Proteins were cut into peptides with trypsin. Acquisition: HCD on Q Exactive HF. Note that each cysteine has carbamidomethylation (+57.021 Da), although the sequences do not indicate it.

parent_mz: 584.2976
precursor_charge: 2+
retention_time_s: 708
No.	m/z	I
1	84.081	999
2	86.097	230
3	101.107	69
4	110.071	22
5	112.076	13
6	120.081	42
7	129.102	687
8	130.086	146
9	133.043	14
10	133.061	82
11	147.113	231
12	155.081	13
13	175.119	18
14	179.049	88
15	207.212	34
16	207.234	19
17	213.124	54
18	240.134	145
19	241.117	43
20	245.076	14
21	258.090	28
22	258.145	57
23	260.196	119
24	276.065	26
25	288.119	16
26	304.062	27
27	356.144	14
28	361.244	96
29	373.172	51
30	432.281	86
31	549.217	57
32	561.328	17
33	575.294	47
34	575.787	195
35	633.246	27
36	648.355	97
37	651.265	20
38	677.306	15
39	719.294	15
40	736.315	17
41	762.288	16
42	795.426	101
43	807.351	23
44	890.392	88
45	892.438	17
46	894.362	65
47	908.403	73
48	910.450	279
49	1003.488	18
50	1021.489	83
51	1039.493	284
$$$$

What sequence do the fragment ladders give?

Taking the precursor at m/z 584.2976 with its charge of 2+, we get a neutral mass of 1166.581 Da.

We read the y series from the C-terminus, starting from water plus a proton (19.018):
y1 147.113: +128.095 = K
y2 260.196: +113.083 = L/I
y3 361.244: +101.048 = T
y4 432.281: +71.037 = A
y5 561.328: +129.047 = E
y6 648.355: +87.027 = S
y7 795.426: +147.071 = F
y8 910.450: +115.024 = D
y9 1039.493: +129.043 = E
Step from the final y ion to the whole peptide (MH+): 128.09 = K

Stepping through the b ions from the N-terminus, beginning from a proton (1.007):
b2 258.145: +257.138 = tentatively E + K, or R + T, order unknown
b3 373.172: +115.027 = D
b(n) 736.315: +363.143 = residues left unassigned
b(n) 807.351: +71.036 = A
b(n) 908.403: +101.052 = T
b(n) 1021.489: +113.086 = L/I
Remainder from the last b ion to MH+ minus water: 128.09 = K

So the match is KEDFSEATLK, and its mass works out to 1166.582 Da. The steps do not tell L from I, so the letters chosen there are not shown by the ladders.

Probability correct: 99%
Peak labels:
- 147.113: y1
- 260.196: y2
- 361.244: y3
- 432.281: y4
- 561.328: y5
- 648.355: y6
- 795.426: y7
- 910.450: y8
- 1039.493: y9
- 258.145: b2
- 373.172: b3
- 736.315: b6
- 807.351: b7
- 908.403: b8
- 1021.489: b9
- 129.102: y1-H2O
- 130.086: y1-NH3
- 892.438: y8-H2O
- 240.134: b2-H2O
- 241.117: b2-NH3
- 356.144: b3-NH3
- 719.294: b6-NH3
- 890.392: b8-H2O
- 101.107: a1
- 575.294: parent-H2O++
- 575.787: parent-NH3++
- 245.076: internal-ED
- 288.119: internal-SEA
- 84.081: imm K-NH3
- 86.097: imm L/I
- 120.081: imm F